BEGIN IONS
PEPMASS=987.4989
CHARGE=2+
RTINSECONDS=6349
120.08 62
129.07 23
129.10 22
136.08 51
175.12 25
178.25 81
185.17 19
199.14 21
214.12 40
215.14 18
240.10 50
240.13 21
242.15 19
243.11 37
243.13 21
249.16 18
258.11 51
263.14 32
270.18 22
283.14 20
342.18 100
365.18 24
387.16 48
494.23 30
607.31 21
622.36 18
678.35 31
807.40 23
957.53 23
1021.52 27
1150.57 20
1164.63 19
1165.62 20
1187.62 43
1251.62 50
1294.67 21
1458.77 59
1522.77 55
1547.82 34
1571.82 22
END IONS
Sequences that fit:
1. EQFYLETQALESFIQK (low, 60%)
2. another sequence or form (low, 40%)
Explained peaks: y5 622.36; y10 1164.63; b2 258.11; y1-H2O 129.10; b2-H2O 240.10; b3-H2O 387.16; imm F 120.08; imm Y 136.08

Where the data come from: Biological source: Moorella thermoacetica ATCC 39073. Proteins were cut into peptides with trypsin. Which instrument and fragmentation? Orbitrap Fusion Lumos and HCD.